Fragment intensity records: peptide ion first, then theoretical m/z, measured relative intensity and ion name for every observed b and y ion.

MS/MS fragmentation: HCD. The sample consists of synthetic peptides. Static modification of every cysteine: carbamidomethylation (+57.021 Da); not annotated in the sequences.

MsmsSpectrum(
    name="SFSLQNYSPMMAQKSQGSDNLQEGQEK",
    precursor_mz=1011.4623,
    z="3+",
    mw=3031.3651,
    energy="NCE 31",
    peaks=[(147.11,3,"y1"),(235.11,39,"b2"),(276.16,4,"y2"),(322.14,47,"b3"),(435.22,12,"b4"),(461.24,31,"y4"),(563.28,5,"b5"),(590.28,22,"y5"),(677.33,9,"b6"),(718.34,17,"y6"),(774.37,16,"y14 2+"),(831.42,10,"y7"),(838.40,3,"y15 2+"),(840.39,10,"b7"),(873.92,14,"y16 2+"),(927.42,3,"b8"),(939.44,14,"y17 2+"),(945.46,24,"y8"),(1044.46,11,"b19 2+"),(1053.48,100,"y19 2+"),(1060.49,8,"y9"),(1097.00,100,"y20 2+"),(1147.52,4,"y10"),(1178.53,34,"y21 2+"),(1204.54,29,"y11"),(1235.55,52,"y22 2+"),(1299.58,23,"y23 2+"),(1332.60,4,"y12"),(1399.64,5,"y25 2+"),(1419.63,32,"y13"),(1547.73,9,"y14")]
)

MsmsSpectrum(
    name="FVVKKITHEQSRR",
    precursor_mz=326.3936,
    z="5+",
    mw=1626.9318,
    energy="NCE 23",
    peaks=[(175.12,6,"y1"),(209.63,1,"y3 2+"),(237.66,1,"b4 2+"),(247.14,8,"b2"),(271.48,6,"y6 3+"),(273.66,7,"y4 2+"),(305.16,6,"y7 3+"),(318.54,3,"b8 3+"),(338.18,27,"y5 2+"),(342.85,10,"y8 3+"),(346.21,100,"b3"),(385.55,23,"y9 3+"),(406.71,18,"y6 2+"),(428.25,88,"y10 3+"),(457.23,27,"y7 2+"),(461.27,48,"y11 3+"),(477.30,1,"b8 2+"),(513.78,38,"y8 2+"),(546.31,1,"y4"),(577.82,45,"y9 2+"),(641.87,4,"y10 2+")]
)

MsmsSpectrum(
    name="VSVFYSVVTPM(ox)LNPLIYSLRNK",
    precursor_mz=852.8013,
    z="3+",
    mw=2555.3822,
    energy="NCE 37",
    peaks=[(147.11,8,"y1"),(187.11,42,"b2"),(261.16,9,"y2"),(286.18,22,"b3"),(433.24,4,"b4"),(552.33,7,"y9 2+"),(609.35,5,"y10 2+"),(617.37,19,"y5"),(780.44,52,"y6"),(787.94,21,"y13 2+"),(893.52,31,"y7"),(1006.60,12,"y8"),(1103.66,100,"y9"),(1217.70,28,"y10"),(1330.78,17,"y11"),(1574.87,13,"y13")]
)

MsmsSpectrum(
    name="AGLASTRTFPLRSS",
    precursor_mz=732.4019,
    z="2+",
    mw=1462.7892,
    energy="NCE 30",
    peaks=[(106.05,4,"y1"),(129.07,3,"b2"),(193.08,11,"y2"),(242.15,45,"b3"),(313.19,14,"b4"),(349.18,9,"y3"),(532.80,7,"y9 2+"),(559.32,38,"y5"),(576.31,6,"y10 2+"),(611.83,8,"y11 2+"),(636.36,100,"b12 2+"),(657.37,19,"b7"),(679.88,40,"b13 2+"),(706.39,29,"y6"),(758.42,8,"b8"),(807.44,32,"y7"),(905.48,39,"b9"),(1115.62,13,"b11")]
)